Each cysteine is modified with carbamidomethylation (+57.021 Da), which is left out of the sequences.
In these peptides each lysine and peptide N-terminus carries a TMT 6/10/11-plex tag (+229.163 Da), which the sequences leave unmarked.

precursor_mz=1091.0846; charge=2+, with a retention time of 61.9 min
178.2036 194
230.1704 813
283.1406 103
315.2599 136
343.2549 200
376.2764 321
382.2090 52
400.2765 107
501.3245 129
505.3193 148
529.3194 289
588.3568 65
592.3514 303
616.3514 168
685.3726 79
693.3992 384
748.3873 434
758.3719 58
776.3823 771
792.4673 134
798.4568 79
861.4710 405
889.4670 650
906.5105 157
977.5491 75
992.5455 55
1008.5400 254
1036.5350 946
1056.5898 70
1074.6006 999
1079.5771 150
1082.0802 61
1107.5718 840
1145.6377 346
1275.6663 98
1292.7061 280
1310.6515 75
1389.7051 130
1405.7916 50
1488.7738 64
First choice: LGESCIFAPANVTSEK
Chance of being right: 0.99
Not ruled out: none
Theoretical neutral mass: 2180.1553 Da
Precursor mass error: -0.3 ppm
Share of listed intensity explained: 95%
Bonds covered: 15 of 15
Source protein: 3-hydroxyacyl-CoA dehydrogenase type-2 (Hsd17b10, O08756)
Protein's organism: Mus musculus
Stretches of unproven order: none
Fragment matches: y1 376.2764; y2 505.3193; y3 592.3514; y4 693.3992; y5 792.4673; y6 906.5105; y7 977.5491; y8 1074.6006; y9 1145.6377; y10 1292.7061; y11 1405.7916; b1 343.2549; b2 400.2765; b3 529.3194; b4 616.3514; b5 776.3823; b6 889.4670; b7 1036.5350; b8 1107.5718; b10 1275.6663; b11 1389.7051; b12 1488.7738; y8-H2O 1056.5898; b5-H2O 758.3719; a1 315.2599; a3 501.3245; a4 588.3568; a5 748.3873; a6 861.4710; a7 1008.5400; a8 1079.5771; precursor-H2O(2+) 1082.0802; internal PAN 283.1406; internal PANV 382.2090; tag ion 230.1704

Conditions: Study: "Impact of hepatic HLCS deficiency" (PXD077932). Taxon: Mus musculus. Conditions of this sample: run type: fraction series; material: liver; genotype: Hlcs floxed; time: 24 h fasted; tmt mix: eGFP-injected control and iCre-injected Hlcs liver knockout; fraction: 6. The protease here was trypsin. Fragmentation was carried out by HCD, with Orbitrap Fusion Lumos as the instrument.